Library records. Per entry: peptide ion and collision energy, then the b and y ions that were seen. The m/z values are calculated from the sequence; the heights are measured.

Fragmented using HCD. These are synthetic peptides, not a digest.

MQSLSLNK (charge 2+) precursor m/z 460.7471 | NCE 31
147.113 : 110 [y1], 260.106 : 310 [b2], 261.156 : 440 [y2], 347.138 : 70 [b3], 374.240 : 160 [y3]
461.272 : 360 [y4], 574.356 : 150 [y5], 661.388 : 999 [y6], 789.446 : 180 [y7]

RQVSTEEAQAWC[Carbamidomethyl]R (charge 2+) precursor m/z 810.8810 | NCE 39
175.119 : 999 [y1], 285.167 : 110 [b2], 335.150 : 220 [y2], 415.704 : 150 [b7++], 550.770 : 100 [b10++]
572.315 : 150 [b5], 701.358 : 380 [b6], 791.362 : 420 [y6], 830.400 : 619 [b7], 901.437 : 350 [b8]
920.404 : 190 [y7], 1029.496 : 300 [b9], 1100.533 : 430 [b10], 1237.527 : 370 [y10], 1336.595 : 340 [y11]
1464.654 : 290 [y12]

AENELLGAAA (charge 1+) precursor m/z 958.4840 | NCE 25
201.087 : 30 [b2], 232.129 : 10 [y3], 289.151 : 20 [y4], 315.130 : 90 [b3], 402.235 : 240 [y5]
444.173 : 350 [b4], 515.319 : 120 [y6], 557.257 : 769 [b5], 644.361 : 20 [y7], 670.341 : 679 [b6]
727.362 : 350 [b7], 758.404 : 20 [y8], 798.399 : 999 [b8], 869.436 : 649 [b9]